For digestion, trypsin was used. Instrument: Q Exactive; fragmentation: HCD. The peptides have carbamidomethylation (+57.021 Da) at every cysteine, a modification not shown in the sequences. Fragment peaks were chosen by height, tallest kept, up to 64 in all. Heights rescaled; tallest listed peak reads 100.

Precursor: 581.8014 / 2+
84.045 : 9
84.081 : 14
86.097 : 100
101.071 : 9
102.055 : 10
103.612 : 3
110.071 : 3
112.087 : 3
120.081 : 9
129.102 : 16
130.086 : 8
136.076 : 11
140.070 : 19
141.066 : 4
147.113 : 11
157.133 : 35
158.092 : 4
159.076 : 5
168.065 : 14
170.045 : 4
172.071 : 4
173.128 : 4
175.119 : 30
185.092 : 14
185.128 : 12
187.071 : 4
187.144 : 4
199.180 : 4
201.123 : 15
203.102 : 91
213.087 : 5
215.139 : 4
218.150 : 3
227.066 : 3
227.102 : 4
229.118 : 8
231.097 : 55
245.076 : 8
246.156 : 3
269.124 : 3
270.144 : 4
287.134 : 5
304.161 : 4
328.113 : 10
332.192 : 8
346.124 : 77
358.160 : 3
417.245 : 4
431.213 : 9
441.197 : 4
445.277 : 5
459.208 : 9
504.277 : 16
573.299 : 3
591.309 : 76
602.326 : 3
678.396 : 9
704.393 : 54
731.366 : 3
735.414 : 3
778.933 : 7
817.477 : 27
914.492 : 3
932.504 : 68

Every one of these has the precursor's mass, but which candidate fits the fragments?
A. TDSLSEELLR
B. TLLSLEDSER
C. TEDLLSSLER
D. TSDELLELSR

The peptide is TEDLLSSLER (C).

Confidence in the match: very high
Matched peaks: 86.097 = imm(L/I) | 203.102 = a(2) | 346.124 = b(3) | 591.309 = y(5) | 932.504 = y(8) | 231.097 = b(2) | 704.393 = y(6) | 175.119 = y(1) | 817.477 = y(7) | 504.277 = y(4) | 201.123 = int. LS | 102.055 = imm(E) | 328.113 = b(3)-H2O | 84.045 = imm(E-H2O) | 431.213 = a(4) | 459.208 = b(4) | 229.118 = int. DL | 245.076 = int. ED | 287.134 = y(2)-NH3 | 213.087 = b(2)-H2O | 441.197 = b(4)-H2O | 173.128 = int. LS-CO | 158.092 = y(1)-NH3 | 304.161 = y(2) | 417.245 = y(3) | 112.087 = imm(R-NH3) | 358.160 = int. EDL | 227.066 = int. ED-H2O | 914.492 = y(8)-H2O